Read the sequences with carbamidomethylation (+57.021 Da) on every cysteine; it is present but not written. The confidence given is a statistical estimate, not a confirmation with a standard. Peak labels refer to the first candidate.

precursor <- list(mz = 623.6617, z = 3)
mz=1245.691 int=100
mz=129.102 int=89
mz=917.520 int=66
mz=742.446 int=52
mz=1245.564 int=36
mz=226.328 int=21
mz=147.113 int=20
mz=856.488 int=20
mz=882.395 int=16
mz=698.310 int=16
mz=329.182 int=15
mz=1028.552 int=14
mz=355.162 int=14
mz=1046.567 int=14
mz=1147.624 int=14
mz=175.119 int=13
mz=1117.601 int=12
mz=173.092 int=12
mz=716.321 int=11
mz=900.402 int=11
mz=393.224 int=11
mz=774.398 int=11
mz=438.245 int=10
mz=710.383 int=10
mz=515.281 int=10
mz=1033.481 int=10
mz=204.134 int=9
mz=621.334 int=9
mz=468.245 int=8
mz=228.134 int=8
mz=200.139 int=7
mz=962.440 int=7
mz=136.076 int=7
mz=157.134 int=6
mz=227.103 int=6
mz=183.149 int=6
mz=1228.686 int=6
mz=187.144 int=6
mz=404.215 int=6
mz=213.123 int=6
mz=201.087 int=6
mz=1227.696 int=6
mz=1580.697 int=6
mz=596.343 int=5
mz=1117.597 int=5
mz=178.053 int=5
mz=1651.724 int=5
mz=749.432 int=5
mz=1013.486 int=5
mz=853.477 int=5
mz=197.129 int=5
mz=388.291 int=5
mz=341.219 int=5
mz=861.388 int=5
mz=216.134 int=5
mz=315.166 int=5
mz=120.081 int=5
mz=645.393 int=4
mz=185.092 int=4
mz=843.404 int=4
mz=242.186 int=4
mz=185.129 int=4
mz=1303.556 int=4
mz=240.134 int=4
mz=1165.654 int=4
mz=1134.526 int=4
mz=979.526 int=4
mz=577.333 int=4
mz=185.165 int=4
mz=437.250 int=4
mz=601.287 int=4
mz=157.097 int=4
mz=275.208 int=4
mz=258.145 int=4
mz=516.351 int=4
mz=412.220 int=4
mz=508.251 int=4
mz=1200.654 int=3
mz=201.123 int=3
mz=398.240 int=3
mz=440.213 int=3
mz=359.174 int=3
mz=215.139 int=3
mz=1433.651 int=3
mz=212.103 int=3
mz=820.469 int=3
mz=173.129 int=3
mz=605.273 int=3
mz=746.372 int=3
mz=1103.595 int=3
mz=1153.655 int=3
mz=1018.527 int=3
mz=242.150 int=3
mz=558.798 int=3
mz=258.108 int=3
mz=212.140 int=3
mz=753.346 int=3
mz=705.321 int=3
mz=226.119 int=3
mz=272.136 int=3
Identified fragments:
ion	m/z
y1	147.113
y2	275.208
y3	388.291
y4	516.351
y5	645.393
y6	742.446
y7	856.488
y10	1153.655
y10^2	577.333
b2	201.087
b7	716.321
b9	900.402
b10	1013.486
y1-H2O	129.102
b7-H2O	698.310
b9-H2O	882.395
a2	173.092
internal-KAD	315.166
internal-PEQ	355.162
internal-KADP	412.220
internal-PEQL	468.245
internal-PEQLK	596.343
Peptide matches:
* EANSKADPSLNPEQLKK (confidence 0.99)
Modifications: none
Molecular formula: C79H133N23O29
Monoisotopic mass: 1867.9640 Da
Error: -0.4 ppm
Explained intensity: 33%
Backbone bonds with an ion: 10 of 16
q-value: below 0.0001
From protein: Protein kinase C and casein kinase substrate in neurons 2 protein (Pacsin2, Q9QY17)
Neutral mass: 1867.963 Da
Residues the ladder does not order: E1-A2, N3-D7, P8-S9

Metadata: The sample comes from Rattus norvegicus. The protease used was trypsin. Source instrument: Orbitrap Exploris 480.